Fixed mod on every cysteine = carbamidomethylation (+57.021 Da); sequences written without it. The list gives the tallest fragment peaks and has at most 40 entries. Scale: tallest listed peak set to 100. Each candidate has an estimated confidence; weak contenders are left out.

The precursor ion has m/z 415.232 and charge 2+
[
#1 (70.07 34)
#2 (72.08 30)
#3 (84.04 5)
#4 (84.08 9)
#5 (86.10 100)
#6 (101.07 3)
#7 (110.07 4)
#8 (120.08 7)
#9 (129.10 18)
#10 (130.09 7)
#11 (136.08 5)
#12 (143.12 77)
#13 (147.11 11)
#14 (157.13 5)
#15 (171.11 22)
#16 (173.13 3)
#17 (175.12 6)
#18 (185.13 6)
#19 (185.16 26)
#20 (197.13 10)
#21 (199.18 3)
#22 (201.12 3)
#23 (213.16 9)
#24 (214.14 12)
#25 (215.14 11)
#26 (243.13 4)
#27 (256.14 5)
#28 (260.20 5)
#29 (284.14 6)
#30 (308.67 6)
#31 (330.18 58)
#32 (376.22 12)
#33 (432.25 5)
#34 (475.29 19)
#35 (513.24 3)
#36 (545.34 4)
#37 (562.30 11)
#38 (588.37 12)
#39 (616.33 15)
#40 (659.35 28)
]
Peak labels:
147.11 → y1 +K
376.22 → y4 +SAA
562.30 → y5 +W
659.35 → y6 +P
330.18 → y6++
171.11 → b2 +GL
129.10 → y1-H2O
130.09 → y1-NH3
201.12 → y2-NH3
143.12 → a2
256.14 → internal-PW-CO
284.14 → internal-PW
513.24 → internal-PWSAA
70.07 → immonium P
84.08 → immonium K-NH3
86.10 → immonium L/I
Peptide candidates:
1. GLPWSAAK (98%)
Mods: none
Chemical formula: C39H60N10O10
Monoisotopic mass: 828.4494 Da
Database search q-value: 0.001
Protein: Acylpyruvate hydrolase (CNAG_04690, J9VTE8)
Measured neutral mass: 828.449 Da

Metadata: Sampled organism(s): Cryptococcus neoformans VNI. Conditions of this sample: strain: clinical isolate 2807 (VNI); material: cytoplasmic protein extract of yeast cells; medium: minimal medium. The protease here was trypsin. The measurements were made on Q Exactive HF.